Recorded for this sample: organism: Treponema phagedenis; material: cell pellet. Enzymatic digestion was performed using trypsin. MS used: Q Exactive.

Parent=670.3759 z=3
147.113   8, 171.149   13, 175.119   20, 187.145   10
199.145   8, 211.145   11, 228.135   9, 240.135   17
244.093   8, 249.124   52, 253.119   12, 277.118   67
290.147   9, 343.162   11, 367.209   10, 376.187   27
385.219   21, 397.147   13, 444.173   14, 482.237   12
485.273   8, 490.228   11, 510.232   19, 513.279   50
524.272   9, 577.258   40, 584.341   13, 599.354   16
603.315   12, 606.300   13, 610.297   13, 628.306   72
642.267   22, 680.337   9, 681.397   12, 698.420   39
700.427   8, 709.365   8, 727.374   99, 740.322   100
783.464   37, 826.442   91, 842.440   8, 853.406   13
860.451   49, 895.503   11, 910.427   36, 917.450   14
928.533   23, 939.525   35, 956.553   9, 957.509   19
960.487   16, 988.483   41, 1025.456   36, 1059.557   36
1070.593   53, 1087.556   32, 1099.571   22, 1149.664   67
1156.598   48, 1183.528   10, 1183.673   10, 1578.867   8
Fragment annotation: 147.113 = y1 +K, 385.219 = y3 +HT, 513.279 = y5 +GA, 628.306 = y6 +D, 727.374 = y7 +V, 826.442 = y8 +V, 939.525 = y9 +I, 1149.664 = y11 +PL, 277.118 = b2 +FE, 376.187 = b3 +V, 603.315 = b5 +VQ, 860.451 = b7 +KE, 957.509 = b8 +P, 1070.593 = b9 +L, 1183.673 = b10 +I, 367.209 = y3-H2O, 610.297 = y6-H2O, 709.365 = y7-H2O, 842.440 = b7-H2O, 249.124 = a2, 171.149 = internal VV-CO, 199.145 = internal VV, 211.145 = internal PL, 228.135 = internal VQ, 244.093 = internal DGA, 343.162 = internal VDGA, 485.273 = internal VQKE
Potential peptides:
1) FEVVQKEPLIVVDGAHTK (confidence 99%)
Theoretical neutral mass: 2008.0993 Da; Error: +3.3 ppm; Share of listed intensity explained: 51%; Backbone bonds with an ion: 12 of 17; Neutral mass: 2008.106 Da; Order not shown by the fragments: F1-E2, V4-Q5, K6-E7, G14-A15, H16-T17